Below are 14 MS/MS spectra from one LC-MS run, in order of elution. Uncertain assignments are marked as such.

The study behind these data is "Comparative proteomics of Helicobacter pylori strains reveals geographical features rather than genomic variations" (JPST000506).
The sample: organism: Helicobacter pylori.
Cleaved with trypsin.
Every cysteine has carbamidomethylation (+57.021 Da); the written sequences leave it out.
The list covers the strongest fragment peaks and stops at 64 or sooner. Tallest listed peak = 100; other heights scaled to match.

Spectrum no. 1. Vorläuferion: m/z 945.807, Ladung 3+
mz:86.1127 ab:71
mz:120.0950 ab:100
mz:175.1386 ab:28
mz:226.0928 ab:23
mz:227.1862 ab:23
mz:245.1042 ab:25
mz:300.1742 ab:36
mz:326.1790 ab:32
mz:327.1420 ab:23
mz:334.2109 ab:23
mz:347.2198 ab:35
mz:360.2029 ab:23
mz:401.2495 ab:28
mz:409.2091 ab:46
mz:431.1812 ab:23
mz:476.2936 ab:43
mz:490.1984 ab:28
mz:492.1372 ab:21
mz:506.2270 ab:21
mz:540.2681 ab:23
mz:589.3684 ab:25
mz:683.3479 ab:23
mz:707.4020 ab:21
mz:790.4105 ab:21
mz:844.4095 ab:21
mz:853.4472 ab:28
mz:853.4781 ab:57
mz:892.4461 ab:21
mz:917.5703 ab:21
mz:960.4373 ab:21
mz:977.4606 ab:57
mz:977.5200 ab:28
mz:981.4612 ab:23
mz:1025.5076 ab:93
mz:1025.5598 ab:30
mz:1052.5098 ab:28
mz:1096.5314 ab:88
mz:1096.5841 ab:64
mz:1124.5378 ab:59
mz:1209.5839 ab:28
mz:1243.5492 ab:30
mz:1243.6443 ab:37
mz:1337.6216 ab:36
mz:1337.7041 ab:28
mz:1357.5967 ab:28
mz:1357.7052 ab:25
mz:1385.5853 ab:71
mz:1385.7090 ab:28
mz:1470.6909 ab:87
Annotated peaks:
y4	476.29
y5 +I	589.37
y7 +TY	853.48
y9 +GD	1025.51
y10 +A	1096.58
y12 +QL	1337.70
b10	977.46
b11 +F	1124.54
b14 +FGG	1385.71
y10-NH3²⁺	540.27
b10-NH3	960.44
First choice: SFGSRSLNAGFFGGIQLAGDTYISTLR, 0.90
Chemical formula: C127H195N35O39
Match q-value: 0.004
Neutral mass: 2834.399 Da

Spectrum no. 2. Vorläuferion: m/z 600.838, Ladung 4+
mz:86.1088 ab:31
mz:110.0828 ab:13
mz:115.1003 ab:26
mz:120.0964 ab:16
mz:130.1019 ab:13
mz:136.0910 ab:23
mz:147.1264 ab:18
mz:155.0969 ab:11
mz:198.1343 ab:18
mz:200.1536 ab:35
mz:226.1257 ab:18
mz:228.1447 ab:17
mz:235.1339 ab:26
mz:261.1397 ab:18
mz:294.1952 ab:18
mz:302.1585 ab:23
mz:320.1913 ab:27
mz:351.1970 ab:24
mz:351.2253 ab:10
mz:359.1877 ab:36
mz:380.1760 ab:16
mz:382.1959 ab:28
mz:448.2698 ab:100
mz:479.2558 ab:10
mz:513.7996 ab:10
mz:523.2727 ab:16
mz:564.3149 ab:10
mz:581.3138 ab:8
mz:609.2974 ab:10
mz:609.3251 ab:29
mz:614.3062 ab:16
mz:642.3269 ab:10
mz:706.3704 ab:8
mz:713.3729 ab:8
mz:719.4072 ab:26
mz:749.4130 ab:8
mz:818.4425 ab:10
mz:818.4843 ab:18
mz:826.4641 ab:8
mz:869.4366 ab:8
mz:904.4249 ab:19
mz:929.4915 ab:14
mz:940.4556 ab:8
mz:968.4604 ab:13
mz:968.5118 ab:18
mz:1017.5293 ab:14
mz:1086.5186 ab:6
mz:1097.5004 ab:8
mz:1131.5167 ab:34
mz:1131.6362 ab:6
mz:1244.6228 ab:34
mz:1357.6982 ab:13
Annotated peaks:
y8	1017.53
y10 +GG	1131.64
y14²⁺	826.46
b6	749.41
y4-NH3²⁺	261.14
First choice: NFLFLNFLFLGGGFFKPFFK, 0.60; none of these, 0.40
Neutral mass: 2399.323 Da

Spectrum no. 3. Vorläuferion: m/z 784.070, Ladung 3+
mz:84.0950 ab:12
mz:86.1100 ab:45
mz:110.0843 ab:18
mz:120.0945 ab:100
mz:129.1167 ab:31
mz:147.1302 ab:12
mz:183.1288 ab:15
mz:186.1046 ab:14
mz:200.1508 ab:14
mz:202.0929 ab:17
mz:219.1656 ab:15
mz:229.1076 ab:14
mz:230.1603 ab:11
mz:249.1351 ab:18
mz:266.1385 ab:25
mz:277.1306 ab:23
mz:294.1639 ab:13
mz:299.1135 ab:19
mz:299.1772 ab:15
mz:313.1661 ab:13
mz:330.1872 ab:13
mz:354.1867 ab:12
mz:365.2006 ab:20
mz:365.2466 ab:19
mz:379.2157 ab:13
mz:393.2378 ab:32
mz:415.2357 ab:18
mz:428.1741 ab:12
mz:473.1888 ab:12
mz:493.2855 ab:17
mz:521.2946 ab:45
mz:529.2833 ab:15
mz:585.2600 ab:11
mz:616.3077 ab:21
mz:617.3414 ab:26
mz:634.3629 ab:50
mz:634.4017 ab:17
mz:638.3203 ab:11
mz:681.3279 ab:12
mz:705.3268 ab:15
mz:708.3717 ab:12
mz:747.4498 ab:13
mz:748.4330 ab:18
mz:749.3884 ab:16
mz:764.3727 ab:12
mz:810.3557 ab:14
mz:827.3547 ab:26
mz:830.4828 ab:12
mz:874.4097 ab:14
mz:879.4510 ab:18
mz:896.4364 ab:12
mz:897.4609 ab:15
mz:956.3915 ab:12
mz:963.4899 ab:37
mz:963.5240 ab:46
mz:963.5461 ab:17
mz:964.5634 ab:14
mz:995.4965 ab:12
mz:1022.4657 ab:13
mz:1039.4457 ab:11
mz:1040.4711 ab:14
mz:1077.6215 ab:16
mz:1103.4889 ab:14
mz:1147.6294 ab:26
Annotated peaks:
y7	827.35
y8 +E	956.39
y9 +F	1103.49
b4	393.24
b5 +Q	521.29
b6 +L	634.36
b7 +I	747.45
b9 +TD	963.52
b11 +LA	1147.63
y2-NH3	277.13
y4-CH4SO	415.24
y6-CH4SO	616.31
y7-NH3	810.36
b6-NH3	617.34
b8-H2O	830.48
a5	493.29
First choice: GVVHQLITDLAVFEFSNNAM[+15.9949]K isolated at M+1, 0.90
Chemical formula: C105H165N27O32S
Neutral mass: 2349.188 Da (M+1 peak)

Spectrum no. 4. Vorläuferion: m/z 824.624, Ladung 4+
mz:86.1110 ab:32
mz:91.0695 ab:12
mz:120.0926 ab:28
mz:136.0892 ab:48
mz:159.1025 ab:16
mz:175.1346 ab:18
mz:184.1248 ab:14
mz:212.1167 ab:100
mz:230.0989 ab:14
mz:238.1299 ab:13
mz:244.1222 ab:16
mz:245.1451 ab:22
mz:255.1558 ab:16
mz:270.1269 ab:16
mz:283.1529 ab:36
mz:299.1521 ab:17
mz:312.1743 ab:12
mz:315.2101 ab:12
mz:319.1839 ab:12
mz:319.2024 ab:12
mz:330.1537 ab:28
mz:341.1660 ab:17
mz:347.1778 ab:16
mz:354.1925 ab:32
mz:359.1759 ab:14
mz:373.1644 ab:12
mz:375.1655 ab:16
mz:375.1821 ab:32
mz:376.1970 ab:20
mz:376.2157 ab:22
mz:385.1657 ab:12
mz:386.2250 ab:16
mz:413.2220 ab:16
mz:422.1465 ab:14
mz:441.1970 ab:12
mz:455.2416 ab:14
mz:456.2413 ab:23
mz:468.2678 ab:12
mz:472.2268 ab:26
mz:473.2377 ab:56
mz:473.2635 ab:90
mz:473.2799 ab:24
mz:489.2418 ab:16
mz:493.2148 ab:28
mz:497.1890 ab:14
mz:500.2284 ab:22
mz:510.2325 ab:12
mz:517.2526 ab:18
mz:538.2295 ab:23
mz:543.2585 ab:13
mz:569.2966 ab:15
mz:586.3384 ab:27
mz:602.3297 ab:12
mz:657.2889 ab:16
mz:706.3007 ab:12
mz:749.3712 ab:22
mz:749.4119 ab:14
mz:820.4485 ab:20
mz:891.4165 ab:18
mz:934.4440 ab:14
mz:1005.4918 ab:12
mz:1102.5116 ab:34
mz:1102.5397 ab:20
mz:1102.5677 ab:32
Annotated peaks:
y3 +GSR	319.18
y4 +G	376.20
y5 +P	473.24
y6 +L	586.34
y7 +Y	749.41
y8 +A	820.45
y9 +N	934.44
y10 +A	1005.49
y11 +P	1102.57
b5	543.26
b6 +Y	706.30
y4-NH3	359.18
y5-H2O	455.24
y6-NH3	569.30
First choice: GIGWEYM[+15.9949]GEWNGLFPNYYPANAYLPGGSR, 0.50; GLGWEYM[+15.9949]GEWNGLFPNYYPANAYLPGGSR, 0.35
Neutral mass: 3294.467 Da

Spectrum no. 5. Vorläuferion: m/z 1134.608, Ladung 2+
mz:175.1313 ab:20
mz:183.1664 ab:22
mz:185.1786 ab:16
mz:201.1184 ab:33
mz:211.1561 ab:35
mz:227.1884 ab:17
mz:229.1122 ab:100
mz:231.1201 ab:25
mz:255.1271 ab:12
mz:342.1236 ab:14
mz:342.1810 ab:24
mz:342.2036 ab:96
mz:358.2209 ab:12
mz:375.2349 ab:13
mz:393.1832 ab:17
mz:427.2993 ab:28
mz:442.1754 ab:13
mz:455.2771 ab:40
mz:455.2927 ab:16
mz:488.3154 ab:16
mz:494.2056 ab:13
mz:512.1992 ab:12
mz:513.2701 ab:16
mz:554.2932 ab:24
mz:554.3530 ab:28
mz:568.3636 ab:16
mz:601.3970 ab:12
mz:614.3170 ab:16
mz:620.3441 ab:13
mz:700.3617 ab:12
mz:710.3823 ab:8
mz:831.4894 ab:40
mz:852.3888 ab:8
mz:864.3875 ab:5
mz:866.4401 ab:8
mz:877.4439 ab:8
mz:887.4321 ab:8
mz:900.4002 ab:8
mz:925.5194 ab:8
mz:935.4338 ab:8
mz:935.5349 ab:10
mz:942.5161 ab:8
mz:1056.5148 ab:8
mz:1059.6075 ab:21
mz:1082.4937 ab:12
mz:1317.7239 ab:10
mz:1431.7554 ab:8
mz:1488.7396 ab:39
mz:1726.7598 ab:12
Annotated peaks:
y3 +SIR	375.23
y4 +L	488.32
y5 +I	601.40
y7 +TE	831.49
y9 +VE	1059.61
y11 +EE	1317.72
y12 +N	1431.76
y13 +G	1488.74
b3 +IPM	342.18
b4 +I	455.28
b5 +L	568.36
y3-NH3	358.22
y8-H2O	942.52
First choice: IPMILVLGNEEVETEILSIR, 0.99
Chemical formula: C101H174N24O32S
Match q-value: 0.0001
From protein: Threonine--tRNA ligase (thrS, P56071)
Residues: 565-584
Neutral mass: 2267.201 Da

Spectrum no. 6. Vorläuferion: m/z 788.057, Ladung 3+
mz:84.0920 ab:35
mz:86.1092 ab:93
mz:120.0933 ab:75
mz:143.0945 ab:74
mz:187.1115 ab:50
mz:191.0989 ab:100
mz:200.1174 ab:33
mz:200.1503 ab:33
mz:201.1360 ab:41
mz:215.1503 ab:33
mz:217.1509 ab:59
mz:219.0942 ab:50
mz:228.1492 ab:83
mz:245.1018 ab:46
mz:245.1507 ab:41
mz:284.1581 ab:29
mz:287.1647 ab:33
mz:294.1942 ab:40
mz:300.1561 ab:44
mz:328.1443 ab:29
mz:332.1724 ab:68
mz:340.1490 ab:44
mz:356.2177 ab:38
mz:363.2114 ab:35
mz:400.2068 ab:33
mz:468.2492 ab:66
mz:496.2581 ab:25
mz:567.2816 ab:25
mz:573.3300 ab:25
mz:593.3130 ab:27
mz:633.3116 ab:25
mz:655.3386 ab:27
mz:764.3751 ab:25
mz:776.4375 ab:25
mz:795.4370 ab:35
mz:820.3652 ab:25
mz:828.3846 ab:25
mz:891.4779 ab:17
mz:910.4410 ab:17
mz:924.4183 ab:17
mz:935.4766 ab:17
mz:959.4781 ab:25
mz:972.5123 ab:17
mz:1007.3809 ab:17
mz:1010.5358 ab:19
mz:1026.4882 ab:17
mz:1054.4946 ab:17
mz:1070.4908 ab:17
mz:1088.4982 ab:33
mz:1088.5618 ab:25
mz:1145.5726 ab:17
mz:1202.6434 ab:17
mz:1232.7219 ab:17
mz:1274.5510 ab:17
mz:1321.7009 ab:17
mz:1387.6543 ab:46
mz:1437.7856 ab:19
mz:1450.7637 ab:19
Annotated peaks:
y2 +FK	294.19
y4 +SD	496.26
y5 +H	633.31
y8 +LVN	959.48
y11 +LWE	1387.65
b3 +SMI	332.17
b10	1088.56
y7-H2O	828.38
y9-H2O	1070.49
b18-NH3²⁺	1026.49
First choice: SMIMLNLGDLWELVNHSDFK, 0.90
Chemical formula: C106H164N26O31S2
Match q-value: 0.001
From protein: Polyphosphate kinase (ppk, A0A1Q9JBL5)
Residues: 290-309
Neutral mass: 2361.149 Da

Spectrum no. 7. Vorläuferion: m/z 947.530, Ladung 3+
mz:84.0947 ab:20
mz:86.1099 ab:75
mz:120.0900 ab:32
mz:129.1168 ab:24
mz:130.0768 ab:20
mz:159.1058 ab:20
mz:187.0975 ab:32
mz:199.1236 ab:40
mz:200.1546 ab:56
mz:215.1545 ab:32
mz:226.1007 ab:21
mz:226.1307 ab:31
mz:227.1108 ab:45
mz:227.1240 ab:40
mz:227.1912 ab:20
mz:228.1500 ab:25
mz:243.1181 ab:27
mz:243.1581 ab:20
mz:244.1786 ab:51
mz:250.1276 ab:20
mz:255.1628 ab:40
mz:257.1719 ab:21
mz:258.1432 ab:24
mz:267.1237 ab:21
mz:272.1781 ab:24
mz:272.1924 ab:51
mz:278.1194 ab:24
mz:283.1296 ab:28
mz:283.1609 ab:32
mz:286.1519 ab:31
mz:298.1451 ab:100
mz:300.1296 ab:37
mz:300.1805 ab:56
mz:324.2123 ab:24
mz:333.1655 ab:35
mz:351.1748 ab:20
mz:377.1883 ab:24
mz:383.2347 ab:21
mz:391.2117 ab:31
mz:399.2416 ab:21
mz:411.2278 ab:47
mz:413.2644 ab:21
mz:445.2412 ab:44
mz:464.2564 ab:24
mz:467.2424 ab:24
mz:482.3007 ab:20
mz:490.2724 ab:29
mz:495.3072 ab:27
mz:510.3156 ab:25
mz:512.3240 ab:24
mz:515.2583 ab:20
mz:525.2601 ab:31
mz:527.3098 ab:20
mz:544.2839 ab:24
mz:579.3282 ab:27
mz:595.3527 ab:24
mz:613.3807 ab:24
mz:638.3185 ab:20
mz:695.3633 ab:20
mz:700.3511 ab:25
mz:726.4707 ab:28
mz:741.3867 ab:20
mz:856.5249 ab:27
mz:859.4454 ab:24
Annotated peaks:
y2 +PK	244.18
y8	856.52
b2 +WL	300.18
b3 +L	413.26
b4 +N	527.31
b7 +QGF	859.45
b5-NH3	638.32
b6-NH3	695.36
a2	272.18
First choice: WLLNQGFLPEAIVNYLITIGNKVPK, 0.60; none of these, 0.40
Neutral mass: 2839.568 Da

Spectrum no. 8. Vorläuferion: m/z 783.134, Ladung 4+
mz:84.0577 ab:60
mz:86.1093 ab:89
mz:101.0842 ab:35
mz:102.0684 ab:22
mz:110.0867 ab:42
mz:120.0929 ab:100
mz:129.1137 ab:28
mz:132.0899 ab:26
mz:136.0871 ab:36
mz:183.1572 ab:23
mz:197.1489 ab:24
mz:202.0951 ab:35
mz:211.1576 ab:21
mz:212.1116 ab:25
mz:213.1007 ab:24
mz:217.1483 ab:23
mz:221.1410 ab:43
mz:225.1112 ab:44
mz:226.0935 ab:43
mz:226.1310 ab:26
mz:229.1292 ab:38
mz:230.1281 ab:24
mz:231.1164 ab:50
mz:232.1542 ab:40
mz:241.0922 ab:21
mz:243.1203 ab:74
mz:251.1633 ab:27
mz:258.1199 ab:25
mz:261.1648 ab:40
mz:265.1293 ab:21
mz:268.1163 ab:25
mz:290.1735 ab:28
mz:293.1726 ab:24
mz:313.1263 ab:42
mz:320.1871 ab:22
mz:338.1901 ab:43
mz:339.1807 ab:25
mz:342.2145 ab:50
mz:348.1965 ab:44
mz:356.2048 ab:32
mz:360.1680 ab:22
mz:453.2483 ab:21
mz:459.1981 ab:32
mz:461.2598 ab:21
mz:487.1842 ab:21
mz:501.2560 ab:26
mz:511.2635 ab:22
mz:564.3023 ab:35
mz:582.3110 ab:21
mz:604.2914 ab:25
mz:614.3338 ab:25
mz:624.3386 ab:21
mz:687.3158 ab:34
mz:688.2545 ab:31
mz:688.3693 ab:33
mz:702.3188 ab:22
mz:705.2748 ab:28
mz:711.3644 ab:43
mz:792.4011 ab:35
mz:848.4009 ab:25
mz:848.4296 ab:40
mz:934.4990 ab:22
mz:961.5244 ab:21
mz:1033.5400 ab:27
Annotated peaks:
y2 +NK	261.16
y3 +S	348.20
y4 +Y	511.26
y5 +L	624.34
y6 +S	711.36
y6²⁺	356.20
y7 +H	848.43
y8 +I	961.52
b4	459.20
b3-NH3	313.13
b6-H2O	705.27
First choice: SNQEYTFQTEINQLLDLMIHSLYSNK, 0.90
Chemical formula: C138H213N35O46S
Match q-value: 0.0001
From protein: Chaperone protein HtpG (htpG, P56116)
Residues: 2-27
Neutral mass: 3128.507 Da

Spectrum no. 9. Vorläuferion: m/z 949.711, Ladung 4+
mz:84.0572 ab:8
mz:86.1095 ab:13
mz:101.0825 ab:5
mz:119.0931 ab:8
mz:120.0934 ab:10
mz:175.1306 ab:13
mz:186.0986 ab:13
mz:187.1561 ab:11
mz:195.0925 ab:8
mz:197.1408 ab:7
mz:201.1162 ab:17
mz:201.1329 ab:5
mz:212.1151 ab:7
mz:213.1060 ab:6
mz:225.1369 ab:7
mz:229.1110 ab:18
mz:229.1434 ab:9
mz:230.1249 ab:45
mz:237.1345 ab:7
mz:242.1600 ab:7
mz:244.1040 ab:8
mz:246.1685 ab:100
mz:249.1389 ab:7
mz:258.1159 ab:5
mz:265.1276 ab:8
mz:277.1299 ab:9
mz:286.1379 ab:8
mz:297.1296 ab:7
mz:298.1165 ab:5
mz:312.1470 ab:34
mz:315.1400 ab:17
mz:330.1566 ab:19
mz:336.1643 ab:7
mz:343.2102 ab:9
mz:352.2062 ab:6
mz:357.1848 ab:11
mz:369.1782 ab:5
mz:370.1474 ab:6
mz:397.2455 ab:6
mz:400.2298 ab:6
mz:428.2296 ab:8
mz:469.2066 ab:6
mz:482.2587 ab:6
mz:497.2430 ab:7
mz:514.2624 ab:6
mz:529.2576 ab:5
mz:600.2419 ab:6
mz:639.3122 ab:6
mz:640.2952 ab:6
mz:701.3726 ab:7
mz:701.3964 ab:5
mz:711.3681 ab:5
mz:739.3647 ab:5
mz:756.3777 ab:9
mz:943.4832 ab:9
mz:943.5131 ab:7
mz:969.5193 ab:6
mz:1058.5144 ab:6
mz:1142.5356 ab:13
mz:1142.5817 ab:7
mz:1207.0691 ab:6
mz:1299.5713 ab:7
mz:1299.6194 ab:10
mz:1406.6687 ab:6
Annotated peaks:
y6	701.40
y8 +IE	943.51
y9 +D	1058.51
y19²⁺	1142.58
y20²⁺ +E	1207.07
y22²⁺ +GQ	1299.62
y24²⁺ +TL	1406.67
b3 +TQL	343.21
b7	756.38
b6-H2O	639.31
b6-NH3	640.30
b7-NH3	739.36
First choice: TQLQDAVPMTLGQEFETYALMVDRDIEQVLDAR, 0.90
Chemical formula: C164H263N43O56S2
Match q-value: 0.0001
From protein: Aspartate ammonia-lyase (aspA, P56149)
Residues: 185-217
Neutral mass: 3794.815 Da

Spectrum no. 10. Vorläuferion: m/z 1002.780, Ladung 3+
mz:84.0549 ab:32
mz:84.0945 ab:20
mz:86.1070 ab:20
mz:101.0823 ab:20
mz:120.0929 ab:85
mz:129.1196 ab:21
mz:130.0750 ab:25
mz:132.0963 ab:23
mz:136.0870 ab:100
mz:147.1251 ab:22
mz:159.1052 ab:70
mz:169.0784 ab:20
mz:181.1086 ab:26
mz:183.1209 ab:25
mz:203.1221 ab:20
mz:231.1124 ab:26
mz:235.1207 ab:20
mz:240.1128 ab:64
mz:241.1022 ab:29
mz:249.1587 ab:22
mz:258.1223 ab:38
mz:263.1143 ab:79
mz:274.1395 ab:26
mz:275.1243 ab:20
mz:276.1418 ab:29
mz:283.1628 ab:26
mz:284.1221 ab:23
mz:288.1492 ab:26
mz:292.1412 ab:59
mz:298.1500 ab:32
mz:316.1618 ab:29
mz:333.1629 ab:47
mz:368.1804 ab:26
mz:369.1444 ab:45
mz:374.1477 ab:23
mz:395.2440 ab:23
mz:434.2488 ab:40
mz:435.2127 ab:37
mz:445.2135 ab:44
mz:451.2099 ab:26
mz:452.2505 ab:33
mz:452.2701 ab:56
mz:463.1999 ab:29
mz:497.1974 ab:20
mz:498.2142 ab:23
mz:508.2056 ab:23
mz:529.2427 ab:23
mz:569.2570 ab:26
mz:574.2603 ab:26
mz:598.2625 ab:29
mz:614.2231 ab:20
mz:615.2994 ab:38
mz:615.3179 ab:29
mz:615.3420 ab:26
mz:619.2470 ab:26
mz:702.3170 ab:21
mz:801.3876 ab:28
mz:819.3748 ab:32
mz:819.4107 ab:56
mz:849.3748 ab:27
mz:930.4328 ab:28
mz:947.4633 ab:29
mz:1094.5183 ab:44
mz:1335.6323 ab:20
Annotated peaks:
y3 +TFK	395.24
y4 +G	452.25
y5 +Y	615.32
y7 +GF	819.41
y8 +Q	947.46
y9 +F	1094.52
y11 +QL	1335.63
b7	849.37
y4-H2O	434.25
y4-NH3	435.21
y7-H2O	801.39
y8-NH3	930.43
b4-H2O	445.21
b5-H2O	574.26
b6-H2O	702.32
int. FQG	333.16
First choice: FDVTEQEQMDWVYQLFQGFYGTFK, 0.90
Chemical formula: C142H192N30O41S
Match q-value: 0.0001
Neutral mass: 3005.318 Da

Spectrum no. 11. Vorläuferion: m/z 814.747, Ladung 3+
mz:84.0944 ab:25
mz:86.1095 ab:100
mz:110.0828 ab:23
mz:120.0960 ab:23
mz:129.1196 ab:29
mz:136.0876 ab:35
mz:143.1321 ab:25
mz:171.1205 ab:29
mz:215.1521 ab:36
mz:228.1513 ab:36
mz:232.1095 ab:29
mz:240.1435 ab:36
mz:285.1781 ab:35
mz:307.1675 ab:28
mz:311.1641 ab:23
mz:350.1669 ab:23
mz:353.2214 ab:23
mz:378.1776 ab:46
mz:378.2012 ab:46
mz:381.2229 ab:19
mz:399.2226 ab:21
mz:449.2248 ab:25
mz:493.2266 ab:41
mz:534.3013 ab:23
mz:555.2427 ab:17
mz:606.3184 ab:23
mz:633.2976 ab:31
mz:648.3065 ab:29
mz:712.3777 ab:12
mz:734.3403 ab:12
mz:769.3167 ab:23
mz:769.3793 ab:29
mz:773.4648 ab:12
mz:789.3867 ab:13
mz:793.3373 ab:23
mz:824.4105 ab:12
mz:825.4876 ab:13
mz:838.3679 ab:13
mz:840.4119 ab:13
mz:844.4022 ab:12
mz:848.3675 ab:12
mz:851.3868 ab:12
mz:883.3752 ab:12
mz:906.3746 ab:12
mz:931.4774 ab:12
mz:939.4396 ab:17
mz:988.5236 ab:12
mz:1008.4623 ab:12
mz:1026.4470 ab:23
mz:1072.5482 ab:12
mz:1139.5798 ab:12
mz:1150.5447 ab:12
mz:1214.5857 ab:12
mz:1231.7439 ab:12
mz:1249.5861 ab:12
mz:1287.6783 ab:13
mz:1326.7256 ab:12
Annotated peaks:
y3 +ACK	378.18
y4 +D	493.23
y6 +YL	769.38
y8 +GI	939.44
y10 +LS	1139.58
y9-H2O	1008.46
b4-NH3	381.22
First choice: GLNILMAFVTNELSGIYLDACK, 0.60; none of these, 0.40
Neutral mass: 2441.219 Da

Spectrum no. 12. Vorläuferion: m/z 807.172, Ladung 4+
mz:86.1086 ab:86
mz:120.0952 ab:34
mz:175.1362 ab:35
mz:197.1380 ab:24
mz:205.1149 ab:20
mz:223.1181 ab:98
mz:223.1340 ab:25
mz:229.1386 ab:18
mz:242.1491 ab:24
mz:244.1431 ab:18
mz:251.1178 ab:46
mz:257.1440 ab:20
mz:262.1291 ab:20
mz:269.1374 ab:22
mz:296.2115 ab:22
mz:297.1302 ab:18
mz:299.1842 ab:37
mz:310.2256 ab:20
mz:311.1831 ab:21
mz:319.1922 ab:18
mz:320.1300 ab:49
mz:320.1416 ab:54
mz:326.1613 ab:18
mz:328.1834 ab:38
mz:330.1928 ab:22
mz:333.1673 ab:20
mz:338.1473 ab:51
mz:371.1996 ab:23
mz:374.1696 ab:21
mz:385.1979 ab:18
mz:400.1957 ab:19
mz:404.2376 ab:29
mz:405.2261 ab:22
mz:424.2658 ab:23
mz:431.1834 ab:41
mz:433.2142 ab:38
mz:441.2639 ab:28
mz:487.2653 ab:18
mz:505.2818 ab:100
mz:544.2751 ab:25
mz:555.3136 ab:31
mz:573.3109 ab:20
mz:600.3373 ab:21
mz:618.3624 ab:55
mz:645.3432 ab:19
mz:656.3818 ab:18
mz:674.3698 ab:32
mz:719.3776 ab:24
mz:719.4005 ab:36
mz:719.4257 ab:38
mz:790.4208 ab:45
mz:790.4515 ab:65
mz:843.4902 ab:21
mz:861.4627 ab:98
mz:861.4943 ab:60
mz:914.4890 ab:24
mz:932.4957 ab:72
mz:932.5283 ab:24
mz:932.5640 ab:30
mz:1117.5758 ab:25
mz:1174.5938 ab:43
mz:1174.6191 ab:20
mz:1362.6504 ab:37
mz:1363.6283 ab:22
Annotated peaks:
y4	404.24
y5 +T	505.28
y6 +I	618.36
y7 +T	719.40
y8 +A	790.45
y9 +A	861.49
y10 +A	932.53
y12 +NA	1117.58
y13 +G	1174.62
y15 +GM	1362.65
b3 +SYS	338.15
y2-NH3	229.14
y3-NH3	330.19
y5-H2O	487.27
y5-H2O²⁺	244.14
y6-H2O	600.34
y9-H2O	843.49
y10-H2O	914.49
b3-H2O	320.13
b4-H2O	433.21
b7-H2O	674.37
a2	223.12
int. LGA	242.15
First choice: SYSILGAMIGLGIAAFGGAIGMGNAAAATITGTAR, 0.90
Chemical formula: C141H233N39O43S2
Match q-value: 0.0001
From protein: ATP synthase subunit c (atpE, P56087)
Residues: 30-64
Neutral mass: 3224.659 Da

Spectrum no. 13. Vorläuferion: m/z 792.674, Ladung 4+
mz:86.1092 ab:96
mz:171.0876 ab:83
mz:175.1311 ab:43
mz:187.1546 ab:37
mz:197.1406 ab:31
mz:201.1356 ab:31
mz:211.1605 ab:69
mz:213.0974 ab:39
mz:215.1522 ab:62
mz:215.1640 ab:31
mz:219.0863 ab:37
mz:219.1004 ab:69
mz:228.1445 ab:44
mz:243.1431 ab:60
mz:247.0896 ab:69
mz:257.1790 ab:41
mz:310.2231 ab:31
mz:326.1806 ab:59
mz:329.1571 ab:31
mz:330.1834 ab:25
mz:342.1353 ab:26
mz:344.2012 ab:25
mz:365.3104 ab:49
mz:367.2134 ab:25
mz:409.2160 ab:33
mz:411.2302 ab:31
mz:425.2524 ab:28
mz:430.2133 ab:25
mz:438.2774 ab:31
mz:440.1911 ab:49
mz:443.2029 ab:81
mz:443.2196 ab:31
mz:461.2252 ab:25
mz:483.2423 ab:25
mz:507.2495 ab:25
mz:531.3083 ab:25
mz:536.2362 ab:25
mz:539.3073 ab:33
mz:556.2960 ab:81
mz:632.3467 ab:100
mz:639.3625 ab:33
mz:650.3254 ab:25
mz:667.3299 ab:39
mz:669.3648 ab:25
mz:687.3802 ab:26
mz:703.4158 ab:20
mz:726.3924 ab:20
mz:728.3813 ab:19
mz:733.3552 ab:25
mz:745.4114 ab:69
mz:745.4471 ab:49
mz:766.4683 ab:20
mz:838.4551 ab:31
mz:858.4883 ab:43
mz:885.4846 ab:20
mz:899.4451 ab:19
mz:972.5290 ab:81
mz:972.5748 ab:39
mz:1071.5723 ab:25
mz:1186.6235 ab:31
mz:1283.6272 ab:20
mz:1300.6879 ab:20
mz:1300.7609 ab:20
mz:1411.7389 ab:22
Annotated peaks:
y4	531.31
y5 +T	632.35
y6 +L	745.41
y7 +I	858.49
y8 +N	972.53
y9 +V	1071.57
y10 +D	1186.62
y11 +N	1300.69
b6	687.38
y6-NH3	728.38
y11-NH3	1283.63
y12-NH3	1411.74
b3-H2O	342.14
b4-H2O	443.20
b5-H2O	556.30
b6-H2O	669.36
b8-H2O	899.45
a2	219.09
int. PLVQND	667.33
First choice: DMLTILETITDIAPLVQNDVNILTEQVR, 0.90
Chemical formula: C138H235N35O47S
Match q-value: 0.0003
From protein: Flagellar biosynthesis protein FlhA (flhA, O06758)
Residues: 586-613
Neutral mass: 3166.667 Da

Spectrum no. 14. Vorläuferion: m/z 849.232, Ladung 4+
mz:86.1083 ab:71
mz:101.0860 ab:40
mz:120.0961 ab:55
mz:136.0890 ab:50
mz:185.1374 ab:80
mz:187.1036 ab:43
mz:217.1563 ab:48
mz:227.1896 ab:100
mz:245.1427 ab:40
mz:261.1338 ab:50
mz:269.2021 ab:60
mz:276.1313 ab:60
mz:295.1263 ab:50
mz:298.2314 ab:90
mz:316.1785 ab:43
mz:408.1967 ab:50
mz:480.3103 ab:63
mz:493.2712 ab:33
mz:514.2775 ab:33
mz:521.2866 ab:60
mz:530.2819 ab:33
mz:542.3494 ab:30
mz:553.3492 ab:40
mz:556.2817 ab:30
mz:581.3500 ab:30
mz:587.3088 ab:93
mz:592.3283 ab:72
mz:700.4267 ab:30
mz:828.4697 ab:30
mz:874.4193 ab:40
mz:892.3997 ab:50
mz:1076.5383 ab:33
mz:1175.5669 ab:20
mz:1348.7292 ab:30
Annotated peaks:
y5	587.31
y7 +KL	828.47
y11	1348.73
b2 +SV	187.10
b8	892.40
b10 +LA	1076.54
b11 +V	1175.57
b8-H2O	874.42
First choice: SVQM[+15.9949]PYLGLAVFSLLLALIMYLLKLPDVEK, 0.30; SVQM[+15.9949]PYLGLAVFSLILALIMYLLKLPDVEK, 0.30; none of these, 0.40
Neutral mass: 3392.899 Da